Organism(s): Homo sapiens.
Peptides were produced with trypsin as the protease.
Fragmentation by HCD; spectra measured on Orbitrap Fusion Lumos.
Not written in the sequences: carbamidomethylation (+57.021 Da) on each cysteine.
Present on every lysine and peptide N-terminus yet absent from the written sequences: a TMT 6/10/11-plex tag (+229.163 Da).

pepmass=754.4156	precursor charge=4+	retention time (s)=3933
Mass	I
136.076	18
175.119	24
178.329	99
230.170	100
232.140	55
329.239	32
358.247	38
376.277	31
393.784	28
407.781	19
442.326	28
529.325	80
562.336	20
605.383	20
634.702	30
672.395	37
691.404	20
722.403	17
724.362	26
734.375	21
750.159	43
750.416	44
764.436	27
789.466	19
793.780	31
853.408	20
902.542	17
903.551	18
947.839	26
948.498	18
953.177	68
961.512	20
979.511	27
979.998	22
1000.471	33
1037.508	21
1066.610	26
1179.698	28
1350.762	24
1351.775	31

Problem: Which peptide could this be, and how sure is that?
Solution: KQVQDQTEKELFESYIEGR 99%

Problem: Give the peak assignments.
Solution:
ion	m/z
imm Y	136.08
y(1)	175.12
whole tag	230.17
y(2)	232.14
b(2)²⁺	358.25
b(3)²⁺	407.78
b(5)²⁺	529.33
b(10)³⁺	634.70
b(11)³⁺	672.40
y(6)	724.36
y(16)³⁺	734.38
p-NH3⁴⁺	750.16
p-NH3⁴⁺ 13C	750.42
b(13)³⁺	764.44
y(7)	853.41
y(14)²⁺	979.51
y(8)	1000.47